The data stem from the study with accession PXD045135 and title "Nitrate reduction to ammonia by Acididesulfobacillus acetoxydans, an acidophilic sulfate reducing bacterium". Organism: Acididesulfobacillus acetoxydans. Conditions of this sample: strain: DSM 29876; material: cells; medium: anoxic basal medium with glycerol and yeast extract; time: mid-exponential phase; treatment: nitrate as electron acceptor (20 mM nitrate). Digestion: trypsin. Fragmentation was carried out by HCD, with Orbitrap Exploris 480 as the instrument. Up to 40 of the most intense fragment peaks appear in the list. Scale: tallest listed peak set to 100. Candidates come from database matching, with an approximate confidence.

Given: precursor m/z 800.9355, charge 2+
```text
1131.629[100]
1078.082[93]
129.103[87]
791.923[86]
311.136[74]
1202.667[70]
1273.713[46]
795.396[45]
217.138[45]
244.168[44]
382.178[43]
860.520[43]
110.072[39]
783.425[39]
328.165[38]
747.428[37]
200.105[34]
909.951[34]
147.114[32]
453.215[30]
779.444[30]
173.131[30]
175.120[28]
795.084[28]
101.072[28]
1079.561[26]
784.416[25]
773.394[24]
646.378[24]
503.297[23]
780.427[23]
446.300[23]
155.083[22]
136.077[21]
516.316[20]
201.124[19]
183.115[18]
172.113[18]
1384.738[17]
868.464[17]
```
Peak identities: 147.114: y1, 446.300: y4, 646.378: y6, 747.428: y7, 860.520: y8, 1131.629: y11, 1202.667: y12, 1273.713: y13, 200.105: b2, 328.165: b3, 129.103: y1-H2O, 1384.738: y14-NH3, 311.136: b3-NH3, 382.178: b4-NH3, 453.215: b5-NH3, 101.072: a1, 791.923: parent-H2O²⁺, 173.131: int. SL-CO, 183.115: int. SL-H2O, 201.124: int. SL
Peptide matches:
- QAQAAGDVITAESLVK (high)
PTMs: none
Formula: C68H117N19O25
Error: +6.0 ppm
Explained intensity: 58%
From protein: L-rhamnose isomerase (DEACI_1977, A0A8S0WY63)
Protein's organism: Acididesulfobacillus acetoxydans
Precursor neutral mass: 1599.856 Da